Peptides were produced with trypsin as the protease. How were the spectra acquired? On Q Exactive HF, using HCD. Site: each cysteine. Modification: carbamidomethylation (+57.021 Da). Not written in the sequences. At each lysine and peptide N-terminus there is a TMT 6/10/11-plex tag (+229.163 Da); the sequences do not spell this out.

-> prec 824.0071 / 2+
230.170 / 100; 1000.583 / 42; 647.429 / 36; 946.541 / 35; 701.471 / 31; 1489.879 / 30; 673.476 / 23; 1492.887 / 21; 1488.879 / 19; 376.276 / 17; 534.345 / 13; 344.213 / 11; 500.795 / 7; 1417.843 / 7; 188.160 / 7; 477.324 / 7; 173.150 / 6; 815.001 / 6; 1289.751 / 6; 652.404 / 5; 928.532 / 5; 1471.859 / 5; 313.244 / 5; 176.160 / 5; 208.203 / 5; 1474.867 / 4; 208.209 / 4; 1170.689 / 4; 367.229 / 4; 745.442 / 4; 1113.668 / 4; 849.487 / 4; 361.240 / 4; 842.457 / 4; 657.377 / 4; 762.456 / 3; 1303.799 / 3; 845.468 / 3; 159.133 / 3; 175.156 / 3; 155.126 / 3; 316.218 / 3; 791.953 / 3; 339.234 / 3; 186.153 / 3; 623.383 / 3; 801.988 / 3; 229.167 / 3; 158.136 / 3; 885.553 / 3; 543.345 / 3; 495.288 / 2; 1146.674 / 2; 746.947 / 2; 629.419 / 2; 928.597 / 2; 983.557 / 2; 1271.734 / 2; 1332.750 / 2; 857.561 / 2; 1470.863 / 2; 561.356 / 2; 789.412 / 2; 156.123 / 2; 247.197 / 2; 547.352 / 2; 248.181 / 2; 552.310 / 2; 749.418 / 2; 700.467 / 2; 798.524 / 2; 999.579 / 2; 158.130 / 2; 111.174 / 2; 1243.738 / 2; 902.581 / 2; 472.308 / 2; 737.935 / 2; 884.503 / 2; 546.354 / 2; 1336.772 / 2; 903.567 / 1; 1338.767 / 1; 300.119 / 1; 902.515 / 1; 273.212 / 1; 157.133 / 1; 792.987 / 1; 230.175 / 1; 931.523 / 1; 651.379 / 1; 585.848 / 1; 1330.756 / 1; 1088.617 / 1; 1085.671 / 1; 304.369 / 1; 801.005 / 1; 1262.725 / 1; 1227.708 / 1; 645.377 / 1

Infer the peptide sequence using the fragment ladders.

Precursor neutral mass is 1646.000 Da (m/z 824.0071, charge state 2+).

y series | from C-terminus | start H2O + H+ (19.018):
y1 376.276: +357.258 = K(+229.16)
y2 477.324: +101.048 = T
y3 534.345: +57.021 = G
y4 647.429: +113.084 = L/I
y5 762.456: +115.027 = D
y6 849.487: +87.031 = S
y7 946.541: +97.054 = P
y8 1303.799: +357.258 = K(+229.16)
MH+ exceeds the last y ion by 343.21, corresponding to N with the terminal +229.16

b-ion ladder, read starting at the N-terminus, from a single proton (1.007):
b1 344.213: +343.206 = N with the terminal +229.16
b2 701.471: +357.258 = K(+229.16)
b3 798.524: +97.053 = P
b4 885.553: +87.029 = S
b5 1000.583: +115.030 = D
b6 1113.668: +113.085 = L/I
b7 1170.689: +57.021 = G
b8 1271.734: +101.045 = T
The whole peptide (MH+ - H2O) lies 357.26 above the last b ion, matching K(+229.16)

The sequence assigned to this spectrum is NKPSDLGTK, and its computed mass is 1645.997 Da. The masses do not tell L from I, so that choice is not read from the ladders.

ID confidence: near certain, 99%
Peaks accounted for: 230.17 tag ion, 1000.58 b5, 647.43 y4, 946.54 y7, 701.47 b2, 673.48 a2, 376.28 y1, 534.35 y3, 344.21 b1, 500.80 b5++, 477.32 y2, 815.00 precursor-H2O++, 652.40 y8++, 928.53 y7-H2O, 1170.69 b7, 1113.67 b6, 849.49 y6, 657.38 int. KPSD, 762.46 y5, 1303.80 y8, 316.22 a1, 885.55 b4, 629.42 y4-H2O, 983.56 b5-NH3, 1271.73 b8, 857.56 a4, 798.52 b3, 1243.74 a8, 300.12 int. PSD, 585.85 b7++, 1085.67 a6